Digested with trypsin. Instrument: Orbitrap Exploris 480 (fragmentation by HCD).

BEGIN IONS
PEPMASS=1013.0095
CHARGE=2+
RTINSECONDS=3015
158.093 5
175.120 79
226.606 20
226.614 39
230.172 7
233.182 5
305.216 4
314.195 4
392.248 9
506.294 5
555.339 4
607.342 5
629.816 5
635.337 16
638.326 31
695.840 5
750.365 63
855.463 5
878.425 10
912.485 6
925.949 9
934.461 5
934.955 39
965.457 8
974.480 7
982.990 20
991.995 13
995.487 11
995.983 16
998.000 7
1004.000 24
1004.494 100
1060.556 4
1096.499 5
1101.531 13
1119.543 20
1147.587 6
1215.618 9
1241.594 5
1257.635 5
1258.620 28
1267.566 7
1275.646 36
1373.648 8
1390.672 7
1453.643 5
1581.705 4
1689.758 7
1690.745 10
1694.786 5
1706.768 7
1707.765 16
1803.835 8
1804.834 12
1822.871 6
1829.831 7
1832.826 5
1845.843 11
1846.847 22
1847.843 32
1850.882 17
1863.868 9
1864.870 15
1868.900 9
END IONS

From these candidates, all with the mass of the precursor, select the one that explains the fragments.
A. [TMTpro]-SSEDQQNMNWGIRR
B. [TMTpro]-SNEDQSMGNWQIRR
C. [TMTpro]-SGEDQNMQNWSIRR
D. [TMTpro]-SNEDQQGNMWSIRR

Option B: [TMTpro]-SNEDQSMGNWQIRR.

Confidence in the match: 99%
Ion assignments: p-NH3^2 1004.494 | y1 175.120 | b4 750.365 | y10 1275.646 | y10^2 638.326 | y10-NH3 1258.620 | p-H2O^2 1004.000 | b13 1850.882 | b3 635.337 | b5 878.425 | b13^2 925.949 | b1 392.248 | b6 965.457 | y11-NH3 1373.648 | b9 1267.566 | y11 1390.672 | y9 1147.587 | y7-NH3 912.485 | b2 506.294 | y10-H2O 1257.635 | y10-NH3^2 629.816 | b7 1096.499 | y11^2 695.840 | b10 1453.643 | y1-NH3 158.093 | y6-NH3 855.463 | b12 1694.786 | a3 607.342 | whole tag 305.216 | b11 1581.705 | y8 1060.556 | y4-NH3 555.339 | y2-NH3 314.195